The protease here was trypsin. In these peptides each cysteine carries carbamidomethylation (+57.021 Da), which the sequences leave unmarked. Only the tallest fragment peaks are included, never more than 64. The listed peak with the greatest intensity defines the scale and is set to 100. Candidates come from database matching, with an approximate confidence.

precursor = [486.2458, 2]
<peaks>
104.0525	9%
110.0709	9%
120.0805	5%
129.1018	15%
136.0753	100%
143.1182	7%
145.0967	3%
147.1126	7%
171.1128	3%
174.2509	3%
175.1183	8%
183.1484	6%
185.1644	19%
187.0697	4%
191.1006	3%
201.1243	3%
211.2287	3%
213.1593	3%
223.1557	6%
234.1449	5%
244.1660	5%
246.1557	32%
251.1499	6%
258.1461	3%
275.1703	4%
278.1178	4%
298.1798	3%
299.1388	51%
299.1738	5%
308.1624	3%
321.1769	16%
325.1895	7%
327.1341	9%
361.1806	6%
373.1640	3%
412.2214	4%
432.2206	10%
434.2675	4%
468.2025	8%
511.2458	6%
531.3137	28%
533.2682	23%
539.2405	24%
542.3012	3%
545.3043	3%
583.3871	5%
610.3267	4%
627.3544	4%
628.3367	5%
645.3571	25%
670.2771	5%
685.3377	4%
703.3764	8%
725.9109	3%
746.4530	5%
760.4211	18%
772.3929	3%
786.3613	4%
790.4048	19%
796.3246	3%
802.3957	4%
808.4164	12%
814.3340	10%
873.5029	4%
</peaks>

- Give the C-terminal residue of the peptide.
  K, lysine.

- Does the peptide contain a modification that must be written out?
  None to report.

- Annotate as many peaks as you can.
  y(1) +K at 147.1126, y(2) +S at 234.1449, y(3) +S at 321.1769, y(5) +PI at 531.3137, y(6) +N at 645.3571, y(7) +Y at 808.4164, b(2) +YY at 327.1341, y(1)-H2O at 129.1018, y(7)-H2O at 790.4048, a(2) at 299.1388, int. IS at 201.1243, int. NPI at 325.1895, int. NPIS at 412.2214, imm Y at 136.0753

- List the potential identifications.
  YYNPISSK
Confidence: high, 99%